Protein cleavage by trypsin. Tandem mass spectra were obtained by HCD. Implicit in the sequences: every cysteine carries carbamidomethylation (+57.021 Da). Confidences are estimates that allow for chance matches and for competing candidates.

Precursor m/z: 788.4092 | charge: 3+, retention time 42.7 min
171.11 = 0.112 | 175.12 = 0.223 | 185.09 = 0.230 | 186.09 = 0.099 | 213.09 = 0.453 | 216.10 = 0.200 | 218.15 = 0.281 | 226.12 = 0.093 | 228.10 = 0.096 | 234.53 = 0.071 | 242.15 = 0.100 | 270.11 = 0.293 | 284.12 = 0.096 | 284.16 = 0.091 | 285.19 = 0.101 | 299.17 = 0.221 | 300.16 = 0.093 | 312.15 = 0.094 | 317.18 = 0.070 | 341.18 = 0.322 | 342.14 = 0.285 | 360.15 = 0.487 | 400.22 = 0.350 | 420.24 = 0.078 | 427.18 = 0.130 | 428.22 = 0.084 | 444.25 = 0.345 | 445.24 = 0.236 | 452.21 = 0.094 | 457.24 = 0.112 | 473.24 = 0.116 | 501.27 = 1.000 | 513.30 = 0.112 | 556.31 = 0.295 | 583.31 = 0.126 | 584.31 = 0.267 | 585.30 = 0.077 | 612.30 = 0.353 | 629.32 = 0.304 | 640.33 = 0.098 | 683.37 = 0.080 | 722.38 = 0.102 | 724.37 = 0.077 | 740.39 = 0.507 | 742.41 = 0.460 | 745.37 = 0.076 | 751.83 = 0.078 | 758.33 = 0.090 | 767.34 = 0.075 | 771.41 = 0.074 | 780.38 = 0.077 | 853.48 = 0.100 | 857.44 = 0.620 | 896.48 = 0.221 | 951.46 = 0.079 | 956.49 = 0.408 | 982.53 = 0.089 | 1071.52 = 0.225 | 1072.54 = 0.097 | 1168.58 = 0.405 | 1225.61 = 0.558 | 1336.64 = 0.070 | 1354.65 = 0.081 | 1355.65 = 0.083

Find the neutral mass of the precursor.
2362.206 Da, the result of (m/z minus 1.00728) times 3.

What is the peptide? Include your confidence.
(+43.01)-IKGDVPSVGLEGPDVDLQGPEAK
Probability correct: 0.98

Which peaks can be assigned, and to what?
171.11: internal GL
185.09: internal PS
186.09: internal QG
213.09: internal PD
218.15: y2
242.15: internal LQ
270.11: internal GPD
284.12: internal EGP
284.16: internal VPS
285.19: b2
299.17: internal LQG
300.16: internal GLE
312.15: internal DVP
341.18: internal PSVG
400.22: internal KGDV
420.24: b8^2+
427.18: internal PDVD
444.25: y4
457.24: b4
501.27: y5
556.31: b5
583.31: internal PSVGLE
612.30: y6-NH3
629.32: y6
722.38: b7-H2O
740.39: b7
742.41: y7
745.37: b15-NH3^2+
857.44: y8
896.48: b9
956.49: y9
1071.52: y10
1168.58: y11
1225.61: y12
1336.64: y13-H2O
1354.65: y13
1355.65: y13 iso1

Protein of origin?
Neuroblast differentiation-associated protein AHNAK (AHNAK, Q09666), residues 5208 to 5230.

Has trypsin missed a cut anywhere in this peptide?
1 in total, after K2.

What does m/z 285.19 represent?
mz=285.19; ion=b2; description=the first 2 residues (IK), charge 1+

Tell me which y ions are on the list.
y2, y4, y5, y6, y7, y8, y9, y10, y11, y12 and y13.